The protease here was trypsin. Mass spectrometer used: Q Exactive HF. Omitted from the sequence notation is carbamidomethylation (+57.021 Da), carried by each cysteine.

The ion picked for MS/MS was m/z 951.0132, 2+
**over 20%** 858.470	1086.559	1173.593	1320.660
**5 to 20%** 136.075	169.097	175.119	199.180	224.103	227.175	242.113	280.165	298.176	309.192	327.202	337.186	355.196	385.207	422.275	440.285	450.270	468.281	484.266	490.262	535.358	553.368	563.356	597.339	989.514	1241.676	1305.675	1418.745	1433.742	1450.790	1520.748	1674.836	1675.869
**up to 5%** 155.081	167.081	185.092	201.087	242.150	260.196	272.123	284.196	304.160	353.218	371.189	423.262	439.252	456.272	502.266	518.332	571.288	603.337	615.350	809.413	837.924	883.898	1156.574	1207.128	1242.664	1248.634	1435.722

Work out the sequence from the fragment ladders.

Precursor m/z 951.0132 at 2+ works out to 1900.012 Da neutral mass.

y ladder from the C-terminus, baseline water + proton = 19.018:
y1 175.119: +156.101 = R
y2 304.160: +129.041 = E
y4 490.262: +186.102 = perhaps S + V (order unknown)
y5 603.337: +113.075 = L/I
y? 858.470: +255.133 = a gap, left open
y? 989.514: +131.044 = M
y? 1086.559: +97.045 = P
y? 1173.593: +87.034 = S
y? 1320.660: +147.067 = F
y? 1433.742: +113.082 = L/I
y? 1674.836: +241.094 = a gap, left open
How far from the last y ion to MH+? 226.18 = a gap consistent with L/I + L/I

b series, read from the N-terminus, starting from a proton (1.007):
b2 227.175: +226.168 = a gap consistent with L/I + L/I
b3 284.196: +57.021 = G
b5 468.281: +184.085 = perhaps P + S (order unknown)

So far the sequence reads <gap 226.168>G<gap 184.085>LFSPM<gap 255.133>L<gap 186.102>ER, with masses in place of the unread parts. Read L as L or I.

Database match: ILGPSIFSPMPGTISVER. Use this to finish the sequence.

226.168 Da is IL, whose residues add up to 226.168.
184.085 Da is PS, whose residues add up to 184.085.
255.133 Da is PGT, whose residues add up to 255.122.
186.102 Da is SV, whose residues add up to 186.100.
Calculated mass 1900.013 Da; observed 1900.012 Da.

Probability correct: 99%
Peak assignments: 155.081 int(GP); 167.081 int(PS-H2O); 175.119 y1; 185.092 int(PS); 199.180 a2; 224.103 int(GPS-H2O); 227.175 b2; 242.113 int(GPS); 280.165 int(PSI-H2O); 284.196 b3; 298.176 int(PSI); 304.160 y2; 355.196 int(LGPS); 440.285 a5; 450.270 b5-H2O; 468.281 b5; 490.262 y4; 563.356 b6-H2O; 603.337 y5; 809.413 y15++; 837.924 y16++; 858.470 y8; 989.514 y9; 1086.559 y10; 1156.574 y11-NH3; 1173.593 y11; 1320.660 y12; 1433.742 y13; 1674.836 y16
Likely also present: VAAELIGSDQLM[Oxidation]DLAVLK, 2+, precursor 951.52. Ions: 242.150 b3; 260.196 y2; 371.189 b4; 1305.675 y12; 1418.745 y13